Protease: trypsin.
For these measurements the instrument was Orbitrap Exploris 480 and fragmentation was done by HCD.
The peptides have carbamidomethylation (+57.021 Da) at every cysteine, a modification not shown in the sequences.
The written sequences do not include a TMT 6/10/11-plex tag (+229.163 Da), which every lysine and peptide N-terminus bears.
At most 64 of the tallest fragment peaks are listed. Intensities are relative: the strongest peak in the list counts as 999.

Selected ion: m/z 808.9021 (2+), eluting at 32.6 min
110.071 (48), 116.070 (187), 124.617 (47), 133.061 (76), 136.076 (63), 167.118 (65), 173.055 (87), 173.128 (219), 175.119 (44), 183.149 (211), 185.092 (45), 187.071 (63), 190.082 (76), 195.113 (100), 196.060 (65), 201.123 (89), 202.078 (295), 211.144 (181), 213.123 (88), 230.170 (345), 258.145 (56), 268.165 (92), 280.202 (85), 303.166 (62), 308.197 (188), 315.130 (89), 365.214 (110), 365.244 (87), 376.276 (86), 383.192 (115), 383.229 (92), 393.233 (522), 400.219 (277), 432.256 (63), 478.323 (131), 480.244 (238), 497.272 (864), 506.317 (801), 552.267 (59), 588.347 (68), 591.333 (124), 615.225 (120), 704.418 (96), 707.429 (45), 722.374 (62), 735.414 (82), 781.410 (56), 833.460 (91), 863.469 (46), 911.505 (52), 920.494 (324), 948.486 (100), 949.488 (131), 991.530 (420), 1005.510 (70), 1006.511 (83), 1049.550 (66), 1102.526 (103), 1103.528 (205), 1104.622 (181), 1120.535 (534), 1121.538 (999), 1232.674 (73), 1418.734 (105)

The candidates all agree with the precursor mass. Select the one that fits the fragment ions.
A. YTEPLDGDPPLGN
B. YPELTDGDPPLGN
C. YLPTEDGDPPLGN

(C)
The number of matched b and y ions is 10 for A, 10 for B and 12 for C.

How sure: 99%
Peak labels:
ion	m/z
y1	133.061
y2	190.082
y3	303.166
y4	400.219
y5	497.272
b1	393.233
b2	506.317
b4	704.418
b5	833.460
b6	948.486
b7	1005.510
b8	1120.535
y2-17	173.055
y4-17	383.192
y5-17	480.244
b8-18	1102.526
a2	478.323
a6	920.494
int PP-28	167.118
int LP-28	183.149
int PP	195.113
int LP	211.144
int PLG	268.165
int PPL	308.197
int PTEDGD	615.225
imm(Y)	136.076
cleaved tag	230.170
b7 iso1	1006.511